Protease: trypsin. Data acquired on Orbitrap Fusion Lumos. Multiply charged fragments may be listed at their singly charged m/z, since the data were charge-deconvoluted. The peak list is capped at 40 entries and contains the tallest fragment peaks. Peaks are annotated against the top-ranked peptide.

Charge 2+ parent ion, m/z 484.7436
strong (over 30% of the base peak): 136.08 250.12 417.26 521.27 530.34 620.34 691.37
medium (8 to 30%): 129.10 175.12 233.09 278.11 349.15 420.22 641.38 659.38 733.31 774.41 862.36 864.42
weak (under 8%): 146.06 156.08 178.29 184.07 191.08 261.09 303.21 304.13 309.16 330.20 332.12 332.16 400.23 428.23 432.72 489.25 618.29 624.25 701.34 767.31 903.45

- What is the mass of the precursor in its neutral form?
  Neutral mass: 967.473 Da; formula: (m/z − 1.00728) × 2.

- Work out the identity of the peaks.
  175.12 -> y1+ +R; 420.22 -> y4+ +ASS; 521.27 -> y5+ +T; 620.34 -> y6+ +V; 691.37 -> y7+ +A; 278.11 -> b2+ +NY; 349.15 -> b3+ +A; 332.16 -> y3-NH3+; 261.09 -> b2-NH3+; 332.12 -> b3-NH3+; 250.12 -> a2+; 136.08 -> imm. Y

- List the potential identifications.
  1. NYAVTASSR (prob. 99%)

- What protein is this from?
  U3 small nucleolar RNA-associated protein 15 homolog (Utp15, Q8C7V3), residues 53 to 61.

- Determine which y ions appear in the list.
  y1, y4, y5, y6 and y7.